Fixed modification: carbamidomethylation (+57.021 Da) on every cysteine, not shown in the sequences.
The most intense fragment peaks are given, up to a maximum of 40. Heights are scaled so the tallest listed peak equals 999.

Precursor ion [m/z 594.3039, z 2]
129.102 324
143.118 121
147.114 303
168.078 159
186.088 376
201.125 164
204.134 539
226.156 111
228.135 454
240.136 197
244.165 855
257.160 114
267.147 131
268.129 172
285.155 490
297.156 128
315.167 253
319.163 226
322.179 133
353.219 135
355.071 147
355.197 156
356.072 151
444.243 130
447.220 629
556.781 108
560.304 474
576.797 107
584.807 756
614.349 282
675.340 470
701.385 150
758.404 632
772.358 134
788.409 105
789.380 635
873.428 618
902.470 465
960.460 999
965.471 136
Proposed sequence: GGLSDGSGLAEPK
Reliability: very likely
Modified residues: none | Chemical formula: C49H82N14O20 | Matched intensity: 43% | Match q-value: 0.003 | Species: Aspergillus oryzae | Measured neutral mass: 1186.593 Da | Order not fixed by the main ion series: G1-L3, G8-L9, A10-E11
Peak assignments:
129.102: y1-H2O+
147.114: y1+
226.156: y2-H2O+
228.135: b3+
244.165: y2+
297.156: b4-H2O+
315.167: b4+
355.197: y3-H2O+
444.243: y4+
556.781: y12-H2O++
614.349: y6+
701.385: y7+
758.404: y8+
873.428: y9+
960.460: y10+

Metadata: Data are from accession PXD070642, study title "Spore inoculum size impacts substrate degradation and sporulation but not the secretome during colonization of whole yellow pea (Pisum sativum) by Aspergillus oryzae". Species listed for the study: Lathyrus oleraceus and Aspergillus oryzae RIB40. The sample: material: aqueous extract of colonized pea; time: 7 days; medium: whole yellow pea (solid-state fermentation). Digestion enzyme: trypsin. Run on Orbitrap Exploris 480.